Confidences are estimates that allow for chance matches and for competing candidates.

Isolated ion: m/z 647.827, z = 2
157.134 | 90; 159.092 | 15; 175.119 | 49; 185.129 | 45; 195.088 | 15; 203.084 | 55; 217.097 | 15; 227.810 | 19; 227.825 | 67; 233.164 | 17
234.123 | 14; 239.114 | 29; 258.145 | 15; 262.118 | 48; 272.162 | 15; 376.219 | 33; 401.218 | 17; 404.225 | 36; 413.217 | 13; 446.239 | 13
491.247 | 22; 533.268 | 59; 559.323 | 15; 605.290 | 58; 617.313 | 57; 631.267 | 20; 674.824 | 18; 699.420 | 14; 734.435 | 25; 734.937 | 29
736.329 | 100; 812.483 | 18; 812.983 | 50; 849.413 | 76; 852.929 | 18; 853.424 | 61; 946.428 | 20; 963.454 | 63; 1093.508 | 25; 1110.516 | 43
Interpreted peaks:
m/z 157.134: a2
m/z 185.129: b2
m/z 234.123: int. FN-CO
m/z 258.145: y2-NH3
m/z 262.118: int. FN
m/z 376.219: y3
m/z 446.239: b4
m/z 491.247: y4
m/z 559.323: b5
m/z 605.290: y5
m/z 736.329: y6
m/z 849.413: y7
m/z 946.428: y8-NH3
m/z 963.454: y8
m/z 1093.508: y9-NH3
m/z 1110.516: y9
Peptide call: ALFNLMNDTQK
Assignment confidence: confident
PTMs: none; Elemental formula: C56H91N15O18S; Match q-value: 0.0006

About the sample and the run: Cleaved with trypsin. The mass spectrometer was Orbitrap Exploris 240.